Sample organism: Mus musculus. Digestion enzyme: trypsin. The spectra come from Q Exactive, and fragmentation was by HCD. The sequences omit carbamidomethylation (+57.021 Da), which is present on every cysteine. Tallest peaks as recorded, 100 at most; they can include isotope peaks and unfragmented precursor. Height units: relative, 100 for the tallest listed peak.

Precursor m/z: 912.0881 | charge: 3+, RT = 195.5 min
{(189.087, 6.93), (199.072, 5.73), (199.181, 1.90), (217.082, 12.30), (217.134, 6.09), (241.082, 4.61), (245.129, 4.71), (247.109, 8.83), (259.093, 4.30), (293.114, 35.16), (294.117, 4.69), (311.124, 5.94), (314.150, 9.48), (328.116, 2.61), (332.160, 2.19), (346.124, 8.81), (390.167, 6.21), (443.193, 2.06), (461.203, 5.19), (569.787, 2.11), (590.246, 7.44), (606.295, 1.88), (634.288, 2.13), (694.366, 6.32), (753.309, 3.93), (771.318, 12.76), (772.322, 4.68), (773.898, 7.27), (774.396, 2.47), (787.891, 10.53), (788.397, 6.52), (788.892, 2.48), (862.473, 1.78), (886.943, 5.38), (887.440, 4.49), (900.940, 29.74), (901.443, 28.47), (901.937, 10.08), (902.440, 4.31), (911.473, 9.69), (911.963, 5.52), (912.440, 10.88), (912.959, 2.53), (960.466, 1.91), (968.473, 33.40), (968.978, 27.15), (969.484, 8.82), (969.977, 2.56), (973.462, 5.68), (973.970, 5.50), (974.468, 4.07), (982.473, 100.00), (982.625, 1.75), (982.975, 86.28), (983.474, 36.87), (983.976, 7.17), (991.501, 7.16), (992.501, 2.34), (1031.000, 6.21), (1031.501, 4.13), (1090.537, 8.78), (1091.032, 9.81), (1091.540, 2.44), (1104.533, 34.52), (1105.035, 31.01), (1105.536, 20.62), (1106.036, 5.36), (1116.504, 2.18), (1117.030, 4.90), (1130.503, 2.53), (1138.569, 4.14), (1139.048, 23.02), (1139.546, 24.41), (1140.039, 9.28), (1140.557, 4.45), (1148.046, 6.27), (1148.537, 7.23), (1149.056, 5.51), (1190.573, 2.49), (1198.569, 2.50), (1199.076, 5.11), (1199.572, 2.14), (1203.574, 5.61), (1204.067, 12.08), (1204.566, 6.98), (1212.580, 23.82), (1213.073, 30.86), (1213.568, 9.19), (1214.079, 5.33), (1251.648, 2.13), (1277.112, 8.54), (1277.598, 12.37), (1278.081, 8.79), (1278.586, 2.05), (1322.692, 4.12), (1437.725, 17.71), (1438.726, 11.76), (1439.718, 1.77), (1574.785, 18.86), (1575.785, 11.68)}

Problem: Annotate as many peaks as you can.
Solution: 311.124: y_2; 771.318: y_6; 694.366: b_5; 862.473: b_7; 991.501: b_8; 1138.569: b_9; 569.787: b_9++; 1251.648: b_10; 1322.692: b_11; 1437.725: b_12; 1574.785: b_13; 787.891: b_13++; 900.940: b_15++; 982.473: b_16++; 1031.000: b_17++; 1104.533: b_18++; 1148.046: b_19++; 1212.580: b_20++; 1277.112: b_21++; 293.114: y_2-H2O; 753.309: y_6-H2O; 973.462: b_16-H2O++; 1139.048: b_19-H2O++; 1203.574: b_20-H2O++; 1204.067: b_20-NH3++; 189.087: internal SE-CO; 199.072: internal SE-H2O; 217.082: internal SE; 217.134: internal PF-CO; 241.082: internal EE-H2O; 245.129: internal PF; 259.093: internal EE; 314.150: internal PFS-H2O; 328.116: internal SEE-H2O; 332.160: internal PFS; 346.124: internal SEE; 390.167: internal PEY; 461.203: internal PFSE; 590.246: internal PFSEE; 634.288: internal PEYPF; 294.117: y_2-H2O M+1; 772.322: y_6 M+1; 788.397: b_13++ M+1; 788.892: b_13++ M+2; 901.443: b_15++ M+1; 901.937: b_15++ M+2; 902.440: b_15++ M+3; 973.970: b_16-H2O++ M+1; 974.468: b_16-H2O++ M+2; 982.975: b_16++ M+1; 983.474: b_16++ M+2; 983.976: b_16++ M+3; 992.501: b_8 M+1; 1031.501: b_17++ M+1; 1105.035: b_18++ M+1; 1105.536: b_18++ M+2; 1106.036: b_18++ M+3; 1139.546: b_19-H2O++ M+1; 1140.039: b_19-H2O++ M+2; 1204.566: b_20-NH3++ M+1; 1213.073: b_20++ M+1; 1213.568: b_20++ M+2; 1214.079: b_20++ M+3; 1438.726: b_12 M+1; 1439.718: b_12 M+2; 1575.785: b_13 M+1

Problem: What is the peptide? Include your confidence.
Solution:
1) NFRYLPAEFLADHPEYPFSEEY - near certain, 99%